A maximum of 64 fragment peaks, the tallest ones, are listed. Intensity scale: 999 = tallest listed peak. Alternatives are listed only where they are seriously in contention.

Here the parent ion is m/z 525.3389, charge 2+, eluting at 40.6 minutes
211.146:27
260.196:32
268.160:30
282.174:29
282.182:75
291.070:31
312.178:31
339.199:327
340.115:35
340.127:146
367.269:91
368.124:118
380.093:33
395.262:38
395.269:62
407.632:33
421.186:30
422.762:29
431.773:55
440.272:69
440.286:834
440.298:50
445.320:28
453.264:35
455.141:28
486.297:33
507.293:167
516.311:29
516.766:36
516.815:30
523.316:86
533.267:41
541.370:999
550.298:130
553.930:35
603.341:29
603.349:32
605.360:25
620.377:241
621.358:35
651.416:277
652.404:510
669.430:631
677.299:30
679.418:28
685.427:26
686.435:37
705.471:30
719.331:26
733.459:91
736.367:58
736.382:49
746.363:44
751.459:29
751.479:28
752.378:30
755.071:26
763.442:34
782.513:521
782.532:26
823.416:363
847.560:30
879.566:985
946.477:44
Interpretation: AVPLQPAIIK [very strong]
Molecular formula: C50H88N12O12; Precursor error: -1.2 ppm; Intensity explained: 66%; Bonds covered: 5 of 9; Protein: 4Fe-4S ferredoxin-type domain-containing protein (NEF87_003526, A0ABY6HV20); Organism: Candidatus Lokiarchaeum
Peak assignments: 541.370 y5; 879.566 y8; 440.286 y8++; 669.430 y6; 782.513 y7; 652.404 y6-NH3; 339.199 internal PLQ; 620.377 internal PLQPAI; 507.293 internal PLQPA; 282.182 internal PAI; 431.773 y8-NH3++; 395.262 internal PAII; 260.196 y2; 211.146 internal PL

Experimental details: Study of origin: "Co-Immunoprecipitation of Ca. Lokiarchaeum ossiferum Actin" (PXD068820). Species of origin: Candidatus Lokiarchaeum ossiferum. The sample: material: formaldehyde-crosslinked cell lysate; treatment: anti-Lokiactin antibody pull-down; extract: immunoprecipitation, on-bead digest. Enzymatic digestion was performed using trypsin. The instrument was timsTOF HT.